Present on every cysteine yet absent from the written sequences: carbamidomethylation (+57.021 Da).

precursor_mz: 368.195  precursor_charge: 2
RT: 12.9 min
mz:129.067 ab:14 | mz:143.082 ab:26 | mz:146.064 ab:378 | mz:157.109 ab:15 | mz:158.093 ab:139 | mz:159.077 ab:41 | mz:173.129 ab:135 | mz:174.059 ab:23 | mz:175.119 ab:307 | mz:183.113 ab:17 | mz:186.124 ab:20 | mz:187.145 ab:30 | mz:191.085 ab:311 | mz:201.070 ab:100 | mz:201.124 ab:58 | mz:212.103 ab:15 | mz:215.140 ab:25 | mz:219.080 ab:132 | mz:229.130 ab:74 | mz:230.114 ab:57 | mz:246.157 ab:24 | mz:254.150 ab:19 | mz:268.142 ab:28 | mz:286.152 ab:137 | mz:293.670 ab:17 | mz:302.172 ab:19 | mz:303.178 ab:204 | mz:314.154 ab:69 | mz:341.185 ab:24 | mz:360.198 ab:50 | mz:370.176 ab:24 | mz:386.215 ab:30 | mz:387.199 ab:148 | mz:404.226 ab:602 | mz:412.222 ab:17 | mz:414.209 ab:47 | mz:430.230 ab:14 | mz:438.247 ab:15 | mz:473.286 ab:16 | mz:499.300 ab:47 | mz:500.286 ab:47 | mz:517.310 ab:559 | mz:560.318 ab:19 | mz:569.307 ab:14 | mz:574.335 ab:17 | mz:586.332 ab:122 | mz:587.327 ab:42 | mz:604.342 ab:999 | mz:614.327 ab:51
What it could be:
- MSLTGAR (prob. 0.99)
PTMs: none | Monoisotopic mass: 734.3745 Da | Matched intensity: 84% | Bond coverage: 6 of 6 | Protein match: Peptidase inhibitor 16 (PI16, Q6UXB8) | Protein positions: 341-347 | Protein's organism: Homo sapiens | Order not fixed by the main ion series: none
Explained peaks: 129.067: int. GA, 157.109: y1-H2O, 158.093: y1-NH3, 159.077: int. TG, 173.129: int. SL-CO, 175.119: y1, 183.113: int. SL-H2O, 187.145: int. LT-CO, 191.085: a2, 201.070: b2-H2O, 201.124: int. SL, 212.103: int. TGA-H2O, 215.140: int. LT, 219.080: b2, 229.130: y2-NH3, 230.114: int. TGA, 246.157: y2, 286.152: y3-NH3, 293.670: y6-H2O++, 302.172: int. SLT, 303.178: y3, 314.154: b3-H2O, 386.215: y4-H2O, 387.199: y4-NH3, 404.226: y4, 499.300: y5-H2O, 500.286: y5-NH3, 517.310: y5, 586.332: y6-H2O, 604.342: y6

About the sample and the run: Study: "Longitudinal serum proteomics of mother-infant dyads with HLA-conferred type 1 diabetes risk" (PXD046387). The sample was taken from Homo sapiens. Sample conditions: material: serum; clinical group: HLA-conferred type 1 diabetes risk. The peptides result from digestion with trypsin. The mass spectrometer used was Q Exactive HF, with HCD as the fragmentation method.